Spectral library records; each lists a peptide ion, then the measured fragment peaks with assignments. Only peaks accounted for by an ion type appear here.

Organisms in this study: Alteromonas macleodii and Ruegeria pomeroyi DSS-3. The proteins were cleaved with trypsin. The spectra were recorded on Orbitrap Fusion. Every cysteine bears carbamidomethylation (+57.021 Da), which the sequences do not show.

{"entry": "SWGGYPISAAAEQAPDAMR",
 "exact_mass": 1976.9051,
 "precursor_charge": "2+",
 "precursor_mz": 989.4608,
 "ms2": [[1427.693, 999, "y14+"], [1217.554, 404, "y12+"], [1059.480, 252, "y10+"], [183.149, 219, "internal-PI-CO"], [377.195, 199, "y3+"], [589.273, 197, "y5+"], [388.160, 195, "b4+"], [1130.525, 191, "y11+"], [175.118, 185, "y1+"], [917.415, 183, "y8+"], [274.118, 180, "b2+"], [246.123, 171, "a2+"], [660.309, 141, "y6+"], [230.113, 133, "internal-SAA"], [533.211, 113, "b5-H2O+"], [298.174, 106, "internal-PIS"], [159.091, 105, "immonium W"], [788.368, 103, "y7+"], [211.144, 47, "internal-PI"], [714.349, 43, "y14++"], [272.124, 37, "internal-AAE"], [169.097, 33, "internal-AP"], [331.141, 29, "b3+"]]}
How sure: 99%